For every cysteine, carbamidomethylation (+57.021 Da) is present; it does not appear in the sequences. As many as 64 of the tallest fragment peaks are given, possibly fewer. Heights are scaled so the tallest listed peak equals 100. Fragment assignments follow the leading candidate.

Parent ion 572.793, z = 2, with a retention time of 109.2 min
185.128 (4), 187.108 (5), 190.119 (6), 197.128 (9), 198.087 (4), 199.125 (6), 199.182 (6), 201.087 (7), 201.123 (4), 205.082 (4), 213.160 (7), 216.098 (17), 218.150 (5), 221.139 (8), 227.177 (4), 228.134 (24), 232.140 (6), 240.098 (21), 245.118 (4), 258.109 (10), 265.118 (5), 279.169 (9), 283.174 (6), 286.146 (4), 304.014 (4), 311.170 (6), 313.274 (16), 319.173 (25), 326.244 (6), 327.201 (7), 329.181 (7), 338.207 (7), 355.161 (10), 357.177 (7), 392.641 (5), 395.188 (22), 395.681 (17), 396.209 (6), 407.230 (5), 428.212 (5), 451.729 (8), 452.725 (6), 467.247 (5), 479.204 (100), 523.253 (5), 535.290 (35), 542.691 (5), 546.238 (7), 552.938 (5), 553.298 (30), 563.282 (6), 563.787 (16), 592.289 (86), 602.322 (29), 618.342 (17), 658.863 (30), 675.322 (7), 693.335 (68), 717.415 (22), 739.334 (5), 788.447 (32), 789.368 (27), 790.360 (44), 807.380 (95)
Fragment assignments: 232.140: y2, 319.173: y3, 479.204: y4, 592.289: y5, 693.335: y6, 807.380: y7, 338.207: b3, 553.298: b5, 675.322: y6-18, 789.368: y7-18, 395.188: y7-18^2+, 395.681: y7-17^2+, 451.729: y8-18^2+, 535.290: b5-18, 197.128: a2, 563.787: precursor-18^2+, 198.087: int(NT-18), 199.182: int(LI-28), 216.098: int(NT), 227.177: int(LI), 228.134: int(IN), 311.170: int(INT-18), 329.181: int(INT)
Rank 1: [-17.0265]-QLINTLCSGR
Match probability: 99%
Calculated monoisotopic mass: 1143.5706 Da
Bonds covered: 6 of 9
Species: Homo sapiens
Order not fixed by the main ion series: Q1-I3, G9-R10

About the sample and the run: Material from Homo sapiens was analysed. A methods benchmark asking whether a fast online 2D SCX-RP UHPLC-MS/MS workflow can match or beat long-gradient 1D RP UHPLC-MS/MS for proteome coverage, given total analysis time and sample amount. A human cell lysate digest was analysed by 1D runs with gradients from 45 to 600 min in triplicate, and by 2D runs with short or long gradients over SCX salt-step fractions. Recorded for this sample: run type: fraction series; material: cell lysate tryptic digest; method: 2D SCX-RP UHPLC-MS/MS, long gradients; fraction: SCX 5 mM salt step. Proteins were cut into peptides with trypsin. Ion dissociation was performed by HCD.